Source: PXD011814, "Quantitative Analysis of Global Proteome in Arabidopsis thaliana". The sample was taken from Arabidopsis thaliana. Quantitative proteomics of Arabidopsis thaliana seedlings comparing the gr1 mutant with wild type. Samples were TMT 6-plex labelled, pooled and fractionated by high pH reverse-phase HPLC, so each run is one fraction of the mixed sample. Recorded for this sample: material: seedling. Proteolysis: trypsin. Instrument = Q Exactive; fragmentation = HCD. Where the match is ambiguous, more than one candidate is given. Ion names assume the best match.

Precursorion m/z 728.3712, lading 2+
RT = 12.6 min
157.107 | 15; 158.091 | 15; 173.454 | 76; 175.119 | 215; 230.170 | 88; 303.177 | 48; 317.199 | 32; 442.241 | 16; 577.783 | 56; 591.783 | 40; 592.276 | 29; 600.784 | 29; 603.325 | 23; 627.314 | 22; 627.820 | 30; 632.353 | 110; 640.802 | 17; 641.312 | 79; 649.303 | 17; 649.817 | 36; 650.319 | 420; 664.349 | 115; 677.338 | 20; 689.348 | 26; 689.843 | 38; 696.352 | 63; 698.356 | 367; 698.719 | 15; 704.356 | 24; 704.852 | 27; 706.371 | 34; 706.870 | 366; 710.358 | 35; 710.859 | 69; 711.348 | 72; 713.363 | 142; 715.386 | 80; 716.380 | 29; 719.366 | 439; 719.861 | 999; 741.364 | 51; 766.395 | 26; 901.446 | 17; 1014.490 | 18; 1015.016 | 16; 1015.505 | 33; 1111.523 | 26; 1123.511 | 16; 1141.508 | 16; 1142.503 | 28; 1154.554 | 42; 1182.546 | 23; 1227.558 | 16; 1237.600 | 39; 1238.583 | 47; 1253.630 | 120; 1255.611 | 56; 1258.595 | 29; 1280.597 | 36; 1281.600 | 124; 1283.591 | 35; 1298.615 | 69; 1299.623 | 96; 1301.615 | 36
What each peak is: 175.119 y1; 715.386 y7; 317.199 b1; 741.364 b5; 1111.523 b9; 1182.546 b10; 1281.600 b11; 157.107 y1-H2O; 158.091 y1-NH3; 442.241 y4-NH3; 627.314 y6-NH3; 698.356 y7-NH3; 713.363 a5; 1154.554 a10; 1253.630 a11; 719.366 precursor-H2O(2+); 719.861 precursor-NH3(2+); 230.170 cleaved tag
Rank 1: [+229.1629]-SSSVEAQGNAVR, carrying a sodium ion in place of a proton (+21.982 Da) at an undetermined site
Reliability: long shot
Measured neutral mass: 1454.728 Da